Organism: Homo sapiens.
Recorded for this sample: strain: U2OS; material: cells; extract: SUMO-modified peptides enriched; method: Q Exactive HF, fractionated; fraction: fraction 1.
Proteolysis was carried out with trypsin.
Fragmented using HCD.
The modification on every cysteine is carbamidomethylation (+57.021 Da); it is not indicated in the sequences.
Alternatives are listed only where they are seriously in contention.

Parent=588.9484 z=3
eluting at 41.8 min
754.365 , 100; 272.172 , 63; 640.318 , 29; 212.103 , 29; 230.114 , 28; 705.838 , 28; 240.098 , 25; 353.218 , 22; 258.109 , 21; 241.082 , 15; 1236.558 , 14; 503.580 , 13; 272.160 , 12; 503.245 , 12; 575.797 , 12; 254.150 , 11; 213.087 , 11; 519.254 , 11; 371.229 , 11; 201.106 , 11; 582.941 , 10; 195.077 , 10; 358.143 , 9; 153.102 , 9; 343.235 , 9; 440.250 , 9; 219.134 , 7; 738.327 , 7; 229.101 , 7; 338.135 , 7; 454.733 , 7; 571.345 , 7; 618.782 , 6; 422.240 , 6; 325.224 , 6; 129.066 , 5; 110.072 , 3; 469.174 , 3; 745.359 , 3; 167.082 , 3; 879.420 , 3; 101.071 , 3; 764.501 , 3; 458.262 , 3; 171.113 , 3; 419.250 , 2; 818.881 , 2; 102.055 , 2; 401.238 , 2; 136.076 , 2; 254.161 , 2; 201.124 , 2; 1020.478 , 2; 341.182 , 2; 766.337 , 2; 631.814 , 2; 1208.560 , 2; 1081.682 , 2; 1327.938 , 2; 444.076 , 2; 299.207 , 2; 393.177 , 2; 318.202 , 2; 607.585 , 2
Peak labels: y2 272.17; y7 2+ 454.73; y8 2+ 519.25; y9 2+ 575.80; y10 2+ 640.32; y11 2+ 705.84; y12 2+ 754.37; y12 3+ 503.25; y13 2+ 818.88; b2 258.11; y2-H2O 254.16; y8-NH3 1020.48; y12-H2O 2+ 745.36; b2-H2O 240.10; b2-NH3 241.08; b3-NH3 338.14; b4-NH3 469.17; b12-H2O 2+ 738.33; a1 101.07; a2 230.11; precursor-H2O 3+ 582.94; internal PM-CO 201.11; internal PM 229.10; internal EPM 358.14; E immonium 102.06; Y immonium 136.08; y12 3+ isotope 503.58
Potential peptides:
* QEPMELESYTREPR | confident
Mods: none
Calculated mass: 1763.8148 Da
Error: +4.8 ppm
Intensity explained: 66%
Protein match: Nuclear factor interleukin-3-regulated protein (NFIL3, Q16649)
Taxon: Homo sapiens
Measured neutral mass: 1763.823 Da